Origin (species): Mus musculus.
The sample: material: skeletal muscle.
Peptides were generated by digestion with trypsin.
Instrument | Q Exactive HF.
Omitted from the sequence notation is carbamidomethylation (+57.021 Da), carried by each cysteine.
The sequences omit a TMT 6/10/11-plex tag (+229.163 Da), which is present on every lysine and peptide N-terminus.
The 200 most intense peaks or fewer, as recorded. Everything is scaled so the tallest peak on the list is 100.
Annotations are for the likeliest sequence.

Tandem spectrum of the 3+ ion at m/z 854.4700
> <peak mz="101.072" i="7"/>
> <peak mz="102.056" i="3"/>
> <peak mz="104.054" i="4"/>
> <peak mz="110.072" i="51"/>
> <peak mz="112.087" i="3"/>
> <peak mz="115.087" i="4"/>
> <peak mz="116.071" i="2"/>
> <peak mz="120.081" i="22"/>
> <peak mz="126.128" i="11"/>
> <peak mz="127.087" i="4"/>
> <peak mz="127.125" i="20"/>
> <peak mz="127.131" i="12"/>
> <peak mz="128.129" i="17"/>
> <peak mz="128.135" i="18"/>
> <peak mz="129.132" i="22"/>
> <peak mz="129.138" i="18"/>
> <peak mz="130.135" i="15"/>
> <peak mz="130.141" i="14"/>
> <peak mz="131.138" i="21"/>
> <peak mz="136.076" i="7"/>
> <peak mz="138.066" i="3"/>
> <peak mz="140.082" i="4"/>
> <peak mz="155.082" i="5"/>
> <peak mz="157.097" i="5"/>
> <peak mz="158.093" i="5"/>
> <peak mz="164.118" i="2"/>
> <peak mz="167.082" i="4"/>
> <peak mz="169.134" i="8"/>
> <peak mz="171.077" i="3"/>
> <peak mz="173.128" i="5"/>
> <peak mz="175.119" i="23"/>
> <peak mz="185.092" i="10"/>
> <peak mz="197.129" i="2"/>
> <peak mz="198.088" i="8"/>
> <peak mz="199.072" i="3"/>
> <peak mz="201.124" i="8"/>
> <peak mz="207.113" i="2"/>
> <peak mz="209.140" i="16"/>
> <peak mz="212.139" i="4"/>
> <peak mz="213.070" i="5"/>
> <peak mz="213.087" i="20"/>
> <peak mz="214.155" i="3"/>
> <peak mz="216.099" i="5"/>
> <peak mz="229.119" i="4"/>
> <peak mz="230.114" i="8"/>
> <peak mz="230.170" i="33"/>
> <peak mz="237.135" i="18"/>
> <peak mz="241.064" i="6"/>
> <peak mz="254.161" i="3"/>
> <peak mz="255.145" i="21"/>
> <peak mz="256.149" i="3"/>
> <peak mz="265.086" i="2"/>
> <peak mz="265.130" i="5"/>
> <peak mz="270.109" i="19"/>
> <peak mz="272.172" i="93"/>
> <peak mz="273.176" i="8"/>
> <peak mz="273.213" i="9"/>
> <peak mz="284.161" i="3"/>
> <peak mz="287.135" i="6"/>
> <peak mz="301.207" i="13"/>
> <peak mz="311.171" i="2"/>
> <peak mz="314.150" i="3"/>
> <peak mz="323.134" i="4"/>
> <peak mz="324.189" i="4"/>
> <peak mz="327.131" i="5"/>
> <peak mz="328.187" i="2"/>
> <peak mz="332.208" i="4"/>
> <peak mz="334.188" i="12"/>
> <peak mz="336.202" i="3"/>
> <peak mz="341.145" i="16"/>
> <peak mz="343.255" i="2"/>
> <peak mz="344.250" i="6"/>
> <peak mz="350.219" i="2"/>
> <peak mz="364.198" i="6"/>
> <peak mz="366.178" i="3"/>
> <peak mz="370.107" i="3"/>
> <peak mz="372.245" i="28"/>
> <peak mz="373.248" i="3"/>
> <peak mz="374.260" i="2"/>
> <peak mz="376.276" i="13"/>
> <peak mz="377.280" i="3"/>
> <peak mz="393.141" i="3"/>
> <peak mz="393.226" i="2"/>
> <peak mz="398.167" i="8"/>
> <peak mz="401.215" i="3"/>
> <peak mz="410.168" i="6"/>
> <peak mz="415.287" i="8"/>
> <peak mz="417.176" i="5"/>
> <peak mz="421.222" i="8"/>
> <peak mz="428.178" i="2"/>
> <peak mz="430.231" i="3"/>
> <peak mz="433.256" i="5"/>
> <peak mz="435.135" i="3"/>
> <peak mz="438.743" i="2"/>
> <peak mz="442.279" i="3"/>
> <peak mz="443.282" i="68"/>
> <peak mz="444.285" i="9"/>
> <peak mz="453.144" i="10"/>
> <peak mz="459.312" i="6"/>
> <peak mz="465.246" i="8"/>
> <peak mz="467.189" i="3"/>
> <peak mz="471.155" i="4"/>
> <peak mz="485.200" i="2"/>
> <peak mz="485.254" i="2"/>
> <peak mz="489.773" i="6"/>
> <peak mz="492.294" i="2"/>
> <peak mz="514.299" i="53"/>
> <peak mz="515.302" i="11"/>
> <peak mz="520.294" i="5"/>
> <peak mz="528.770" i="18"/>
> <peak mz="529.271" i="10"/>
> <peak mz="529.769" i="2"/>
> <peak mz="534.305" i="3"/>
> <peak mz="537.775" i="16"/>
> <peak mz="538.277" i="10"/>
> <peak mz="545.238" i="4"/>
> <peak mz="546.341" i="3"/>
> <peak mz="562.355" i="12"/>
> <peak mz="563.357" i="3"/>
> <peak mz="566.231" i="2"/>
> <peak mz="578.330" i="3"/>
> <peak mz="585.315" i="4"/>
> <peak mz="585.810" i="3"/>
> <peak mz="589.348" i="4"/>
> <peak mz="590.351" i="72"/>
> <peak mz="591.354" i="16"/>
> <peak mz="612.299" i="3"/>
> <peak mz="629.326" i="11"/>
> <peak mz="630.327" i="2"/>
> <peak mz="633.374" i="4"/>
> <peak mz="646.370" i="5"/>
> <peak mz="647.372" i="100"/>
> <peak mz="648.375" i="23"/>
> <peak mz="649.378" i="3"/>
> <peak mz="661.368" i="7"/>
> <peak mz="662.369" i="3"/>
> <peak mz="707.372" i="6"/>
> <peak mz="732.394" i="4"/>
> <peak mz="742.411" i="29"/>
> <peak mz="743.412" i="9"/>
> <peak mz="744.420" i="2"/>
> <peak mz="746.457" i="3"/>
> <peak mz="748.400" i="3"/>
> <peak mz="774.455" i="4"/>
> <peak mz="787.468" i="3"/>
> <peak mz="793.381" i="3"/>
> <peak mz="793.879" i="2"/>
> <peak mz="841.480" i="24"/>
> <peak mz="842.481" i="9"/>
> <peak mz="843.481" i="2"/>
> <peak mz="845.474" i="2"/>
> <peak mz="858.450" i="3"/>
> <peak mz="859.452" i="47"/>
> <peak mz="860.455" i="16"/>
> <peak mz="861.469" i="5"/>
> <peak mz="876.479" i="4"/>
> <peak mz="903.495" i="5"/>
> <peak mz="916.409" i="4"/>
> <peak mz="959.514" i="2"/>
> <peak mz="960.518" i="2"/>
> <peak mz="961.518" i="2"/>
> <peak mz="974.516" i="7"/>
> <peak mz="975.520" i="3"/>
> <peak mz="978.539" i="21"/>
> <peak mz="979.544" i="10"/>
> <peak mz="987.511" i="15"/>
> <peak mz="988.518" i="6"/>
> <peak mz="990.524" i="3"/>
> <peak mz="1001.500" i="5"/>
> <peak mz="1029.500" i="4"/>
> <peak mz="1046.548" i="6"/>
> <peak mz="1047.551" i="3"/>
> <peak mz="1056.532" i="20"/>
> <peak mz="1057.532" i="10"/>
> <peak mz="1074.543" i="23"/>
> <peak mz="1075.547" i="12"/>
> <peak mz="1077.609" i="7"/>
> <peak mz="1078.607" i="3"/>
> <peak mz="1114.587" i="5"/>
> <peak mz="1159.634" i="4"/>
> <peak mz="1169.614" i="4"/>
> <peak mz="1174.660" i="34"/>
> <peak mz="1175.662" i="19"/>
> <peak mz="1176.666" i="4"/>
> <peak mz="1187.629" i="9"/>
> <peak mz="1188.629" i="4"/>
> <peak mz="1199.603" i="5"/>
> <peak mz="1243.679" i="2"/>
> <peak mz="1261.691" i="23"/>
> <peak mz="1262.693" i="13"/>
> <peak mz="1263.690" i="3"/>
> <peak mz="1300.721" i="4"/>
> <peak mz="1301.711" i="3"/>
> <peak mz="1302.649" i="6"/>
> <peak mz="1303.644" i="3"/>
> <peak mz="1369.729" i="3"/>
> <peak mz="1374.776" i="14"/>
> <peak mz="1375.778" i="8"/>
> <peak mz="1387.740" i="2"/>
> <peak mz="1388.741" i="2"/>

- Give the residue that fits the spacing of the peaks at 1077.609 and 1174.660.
  The gap amounts to 97.051; the matching residue is proline (P) at residue mass 97.053.

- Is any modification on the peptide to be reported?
  No, none.

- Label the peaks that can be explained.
  y1 +R = 175.12 | y2 +P = 272.17 | y3 +E = 401.22 | y4 +L = 514.30 | y5 +D = 629.33 | y6 +L = 742.41 | y7 +V = 841.48 | y8 +H = 978.54 | y8^2+ = 489.77 | y9 +V = 1077.61 | y10 +P = 1174.66 | y11 +S = 1261.69 | y12 +L = 1374.78 | b1 +A = 301.21 | b2 +A = 372.25 | b3 +A = 443.28 | b4 +F = 590.35 | b5 +G = 647.37 | b7 +PD = 859.45 | b8 +Q = 987.51 | b9 +S = 1074.54 | b10 +L = 1187.63 | b11 +L = 1300.72 | b12 +S = 1387.74 | y1-NH3 = 158.09 | y2-H2O = 254.16 | y2-NH3 = 255.15 | y5-NH3 = 612.30 | y8-NH3 = 961.52 | y11-H2O = 1243.68 | b9-H2O = 1056.53 | b10-H2O = 1169.61 | b12-H2O = 1369.73 | a1 = 273.21 | a2 = 344.25 | a3 = 415.29 | a4 = 562.36 | a8 = 959.51 | a9 = 1046.55 | a10 = 1159.63 | internal GP-CO = 127.09 | internal GP = 155.08 | internal SP-CO = 157.10 | internal SP-H2O = 167.08 | internal PV-CO = 169.13 | internal SL-CO = 173.13 | internal SP = 185.09 | internal PV = 197.13 | internal QS-H2O = 198.09 | internal SL = 201.12 | internal VH-CO = 209.14 | internal PD = 213.09 | internal QS = 216.10 | internal LD = 229.12 | internal VH = 237.14 | internal GPD = 270.11 | internal SPV = 284.16 | internal VLD = 328.19 | internal PVH = 334.19 | internal VHV = 336.20 | internal PDQ = 341.15 | internal HVL = 350.22 | internal GPDQ = 398.17 | internal FGPD = 417.18 | internal SPVH = 421.22 | internal PDQS = 428.18 | internal PVHV = 433.26 | internal HVLD = 465.25 | internal PVHVL = 546.34 | internal PVHVLD = 661.37 | imm. Q = 101.07 | imm. E = 102.06 | imm. H = 110.07 | imm. R-NH3 = 112.09 | imm. F = 120.08 | intact tag = 230.17 | reporter ion = 126.13 | reporter ion = 127.13 | reporter ion = 127.13 | reporter ion = 128.13 | reporter ion = 128.14 | reporter ion = 129.13 | reporter ion = 129.14 | reporter ion = 130.14 | reporter ion = 130.14 | reporter ion = 131.14 | y2-NH3 iso1 = 256.15 | y2 iso1 = 273.18 | b2 iso1 = 373.25 | b3 iso1 = 444.29 | y4 iso1 = 515.30 | a4 iso1 = 563.36 | b4 iso1 = 591.35 | y5 iso1 = 630.33 | b5 iso1 = 648.38 | b5 iso2 = 649.38 | y6 iso1 = 743.41 | y6 iso2 = 744.42 | y7 iso1 = 842.48 | y7 iso2 = 843.48 | b7 iso1 = 860.46 | a8 iso1 = 960.52 | y8 iso1 = 979.54 | b8 iso1 = 988.52 | a9 iso1 = 1047.55 | b9-H2O iso1 = 1057.53 | b9 iso1 = 1075.55 | y9 iso1 = 1078.61 | y10 iso1 = 1175.66 | y10 iso2 = 1176.67 | b10 iso1 = 1188.63 | y11 iso1 = 1262.69 | y11 iso2 = 1263.69 | y12 iso1 = 1375.78 | b12 iso1 = 1388.74

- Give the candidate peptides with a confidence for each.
  AAAFGPDQSLLSPVHVLDLEPR (prob. 0.99)
Apparently also in the isolation window: GMSLNLEPDNVGVVVFGNDK (3+, m/z 854.80): y1 = 376.28 | y4 = 662.37 | b5 = 732.39 | b6 = 845.47 | b7 = 974.52